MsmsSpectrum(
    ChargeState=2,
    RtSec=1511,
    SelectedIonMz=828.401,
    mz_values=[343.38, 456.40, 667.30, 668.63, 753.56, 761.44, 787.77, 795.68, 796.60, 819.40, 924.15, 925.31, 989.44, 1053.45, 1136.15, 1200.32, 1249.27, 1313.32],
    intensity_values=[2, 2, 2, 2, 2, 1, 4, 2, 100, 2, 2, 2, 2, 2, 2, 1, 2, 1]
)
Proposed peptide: (+229.16)-LLM(+15.99)EQESSAC(+57.02)SR, probability 0.99
PTMs: a TMT 6/10/11-plex tag on the N-terminus, oxidation on M3 and carbamidomethylation on C10
Elemental formula: C63[13C]4H115N18[15N]O25S2
Calculated mass: 1654.7857 Da
Protein match: Peroxisomal membrane protein 11B (PEX11B, O96011)
Species: Homo sapiens
Annotation: y7 (796.60), y6 (667.30), b2 (456.40), b6 (989.44)

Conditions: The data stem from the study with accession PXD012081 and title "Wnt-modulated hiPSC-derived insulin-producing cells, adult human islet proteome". In terms of species, the sample is from Homo sapiens. The protease used was trypsin. Spectra were recorded on Orbitrap Fusion using CID fragmentation. Low-resolution MS/MS; allow 0.5 m/z on fragment masses.